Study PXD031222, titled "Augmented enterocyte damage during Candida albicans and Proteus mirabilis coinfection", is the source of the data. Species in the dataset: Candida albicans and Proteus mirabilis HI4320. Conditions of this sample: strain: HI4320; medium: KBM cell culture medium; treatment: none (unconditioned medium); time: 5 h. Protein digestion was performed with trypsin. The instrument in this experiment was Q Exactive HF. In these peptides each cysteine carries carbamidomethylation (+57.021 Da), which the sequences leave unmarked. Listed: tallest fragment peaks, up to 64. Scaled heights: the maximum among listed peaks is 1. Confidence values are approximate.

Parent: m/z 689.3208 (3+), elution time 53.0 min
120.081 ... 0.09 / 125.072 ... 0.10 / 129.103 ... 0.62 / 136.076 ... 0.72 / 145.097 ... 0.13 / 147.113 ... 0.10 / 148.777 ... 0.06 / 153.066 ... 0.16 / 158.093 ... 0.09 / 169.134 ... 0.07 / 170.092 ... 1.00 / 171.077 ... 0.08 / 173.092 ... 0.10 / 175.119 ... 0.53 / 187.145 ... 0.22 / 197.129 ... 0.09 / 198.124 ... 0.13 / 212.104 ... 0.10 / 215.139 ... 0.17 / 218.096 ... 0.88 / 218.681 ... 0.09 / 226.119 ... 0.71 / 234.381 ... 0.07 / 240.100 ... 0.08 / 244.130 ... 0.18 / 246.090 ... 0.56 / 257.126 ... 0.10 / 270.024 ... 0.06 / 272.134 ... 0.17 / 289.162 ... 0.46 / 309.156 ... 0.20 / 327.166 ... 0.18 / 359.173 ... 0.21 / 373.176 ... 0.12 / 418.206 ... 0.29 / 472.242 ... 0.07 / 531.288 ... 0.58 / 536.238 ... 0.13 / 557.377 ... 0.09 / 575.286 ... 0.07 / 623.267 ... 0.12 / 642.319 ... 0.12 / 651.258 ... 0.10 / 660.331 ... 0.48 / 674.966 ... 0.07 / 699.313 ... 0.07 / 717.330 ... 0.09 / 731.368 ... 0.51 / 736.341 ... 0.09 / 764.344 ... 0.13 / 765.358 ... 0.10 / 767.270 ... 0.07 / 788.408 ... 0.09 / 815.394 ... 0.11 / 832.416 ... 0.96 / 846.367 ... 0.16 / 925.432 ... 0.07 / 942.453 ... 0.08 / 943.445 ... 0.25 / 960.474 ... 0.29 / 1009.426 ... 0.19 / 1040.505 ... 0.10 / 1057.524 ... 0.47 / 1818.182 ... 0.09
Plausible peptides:
  NMIDKDEYPQTAEIENR (confidence 0.99)
Modifications: none
Molecular formula: C86H136N24O33S
Monoisotopic mass: 2064.9422 Da
Explained intensity: 69%
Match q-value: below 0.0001
Organism: Proteus mirabilis
Neutral mass: 2064.941 Da
Ions assigned:
120.081 ... 0.09 (n/a) / 125.072 ... 0.10 (n/a) / 129.103 ... 0.62 (n/a) / 136.076 ... 0.72 (Y immonium) / 145.097 ... 0.13 (TA-CO internal) / 147.113 ... 0.10 (n/a) / 148.777 ... 0.06 (n/a) / 153.066 ... 0.16 (n/a) / 158.093 ... 0.09 (y1-NH3) / 169.134 ... 0.07 (n/a) / 170.092 ... 1.00 (n/a) / 171.077 ... 0.08 (n/a) / 173.092 ... 0.10 (TA internal) / 175.119 ... 0.53 (y1) / 187.145 ... 0.22 (n/a) / 197.129 ... 0.09 (n/a) / 198.124 ... 0.13 (PQ-CO internal) / 212.104 ... 0.10 (n/a) / 215.139 ... 0.17 (n/a) / 218.096 ... 0.88 (a2) / 218.681 ... 0.09 (n/a) / 226.119 ... 0.71 (PQ internal) / 234.381 ... 0.07 (n/a) / 240.100 ... 0.08 (n/a) / 244.130 ... 0.18 (DK internal) / 246.090 ... 0.56 (b2) / 257.126 ... 0.10 (n/a) / 270.024 ... 0.06 (n/a) / 272.134 ... 0.17 (y2-NH3) / 289.162 ... 0.46 (y2) / 309.156 ... 0.20 (PQT-H2O internal) / 327.166 ... 0.18 (PQT internal) / 359.173 ... 0.21 (b3) / 373.176 ... 0.12 (n/a) / 418.206 ... 0.29 (y3) / 472.242 ... 0.07 (IDKD internal) / 531.288 ... 0.58 (y4) / 536.238 ... 0.13 (KDEY internal) / 557.377 ... 0.09 (n/a) / 575.286 ... 0.07 (n/a) / 623.267 ... 0.12 (n/a) / 642.319 ... 0.12 (y5-H2O) / 651.258 ... 0.10 (n/a) / 660.331 ... 0.48 (y5) / 674.966 ... 0.07 (n/a) / 699.313 ... 0.07 (b6-H2O) / 717.330 ... 0.09 (b6) / 731.368 ... 0.51 (y6) / 736.341 ... 0.09 (n/a) / 764.344 ... 0.13 (n/a) / 765.358 ... 0.10 (n/a) / 767.270 ... 0.07 (n/a) / 788.408 ... 0.09 (n/a) / 815.394 ... 0.11 (y7-NH3) / 832.416 ... 0.96 (y7) / 846.367 ... 0.16 (b7) / 925.432 ... 0.07 (n/a) / 942.453 ... 0.08 (n/a) / 943.445 ... 0.25 (y8-NH3) / 960.474 ... 0.29 (y8) / 1009.426 ... 0.19 (b8) / 1040.505 ... 0.10 (y9-NH3) / 1057.524 ... 0.47 (y9) / 1818.182 ... 0.09 (n/a)